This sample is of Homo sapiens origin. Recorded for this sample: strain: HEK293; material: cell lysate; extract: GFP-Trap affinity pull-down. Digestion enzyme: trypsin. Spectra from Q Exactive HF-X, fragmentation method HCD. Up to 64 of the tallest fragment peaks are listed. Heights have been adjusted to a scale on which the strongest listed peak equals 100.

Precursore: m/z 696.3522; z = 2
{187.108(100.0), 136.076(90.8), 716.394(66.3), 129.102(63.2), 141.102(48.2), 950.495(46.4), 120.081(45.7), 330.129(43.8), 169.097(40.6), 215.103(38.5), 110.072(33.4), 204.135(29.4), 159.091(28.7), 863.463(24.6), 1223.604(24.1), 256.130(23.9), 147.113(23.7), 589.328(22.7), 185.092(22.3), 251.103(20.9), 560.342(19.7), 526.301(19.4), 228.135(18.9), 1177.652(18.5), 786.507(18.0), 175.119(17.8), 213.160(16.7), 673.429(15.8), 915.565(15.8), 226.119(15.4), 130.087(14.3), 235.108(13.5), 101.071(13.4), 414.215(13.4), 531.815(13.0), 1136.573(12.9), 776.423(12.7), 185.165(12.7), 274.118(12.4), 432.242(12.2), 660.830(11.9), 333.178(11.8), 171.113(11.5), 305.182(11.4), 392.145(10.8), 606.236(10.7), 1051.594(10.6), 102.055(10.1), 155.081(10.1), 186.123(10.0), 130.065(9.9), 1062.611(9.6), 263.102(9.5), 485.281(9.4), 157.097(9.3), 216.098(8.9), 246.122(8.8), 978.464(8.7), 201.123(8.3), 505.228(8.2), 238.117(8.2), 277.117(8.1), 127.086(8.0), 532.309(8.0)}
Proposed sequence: APSWSFPSNLGTK (0.95)
Error: +1.2 ppm
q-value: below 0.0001
Protein: Diphthine methyltransferase (DPH7, Q9BTV6)
Observed mass: 1390.690 Da
Fragment annotation: 716.39 = y7, 129.10 = y1-H2O, 141.10 = a2, 950.50 = y9, 120.08 = immonium F, 169.10 = b2, 159.09 = immonium W, 863.46 = y8, 1223.60 = y11, 256.13 = b3, 147.11 = y1, 228.14 = a3, 130.09 = y1-NH3, 1136.57 = y10, 660.83 = y12++, 305.18 = y3, 238.12 = b3-H2O, 532.31 = y5